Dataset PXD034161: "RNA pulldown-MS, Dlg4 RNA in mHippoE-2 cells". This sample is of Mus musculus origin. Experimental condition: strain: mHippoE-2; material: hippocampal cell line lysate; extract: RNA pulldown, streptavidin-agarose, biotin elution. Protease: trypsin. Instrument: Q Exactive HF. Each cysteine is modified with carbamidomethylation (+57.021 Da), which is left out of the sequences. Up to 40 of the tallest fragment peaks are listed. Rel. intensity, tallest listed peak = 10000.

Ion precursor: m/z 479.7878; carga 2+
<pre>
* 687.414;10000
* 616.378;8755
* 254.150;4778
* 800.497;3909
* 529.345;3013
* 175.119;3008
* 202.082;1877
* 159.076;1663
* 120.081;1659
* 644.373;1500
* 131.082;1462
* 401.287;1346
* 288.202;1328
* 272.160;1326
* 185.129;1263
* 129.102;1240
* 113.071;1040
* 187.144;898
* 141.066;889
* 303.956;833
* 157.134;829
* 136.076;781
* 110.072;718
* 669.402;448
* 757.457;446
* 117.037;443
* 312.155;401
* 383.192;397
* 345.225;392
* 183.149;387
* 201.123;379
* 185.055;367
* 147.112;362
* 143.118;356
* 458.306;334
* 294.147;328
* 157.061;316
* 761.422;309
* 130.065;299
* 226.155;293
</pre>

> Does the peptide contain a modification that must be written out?
Nope.

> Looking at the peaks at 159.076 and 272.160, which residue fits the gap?
Taking the difference yields 113.084, in agreement with leucine or isoleucine (L/I), residue mass 113.084.

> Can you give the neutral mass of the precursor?
Computed: 957.561 Da. Method: (m/z − 1.00728) × 2.

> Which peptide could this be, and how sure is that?
1) GTLASQLLR | 99%

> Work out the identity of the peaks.
687.41	y_6
616.38	y_5
254.15	b_3-18
800.50	y_7
529.35	y_4
175.12	y_1
159.08	b_2
131.08	a_2
401.29	y_3
288.20	y_2
272.16	b_3
185.13	LA internal
141.07	b_2-18
157.13	LA-28 internal
669.40	y_6-18

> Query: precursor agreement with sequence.
Using the theoretical m/z of 479.7876, one obtains an error of +0.3 ppm.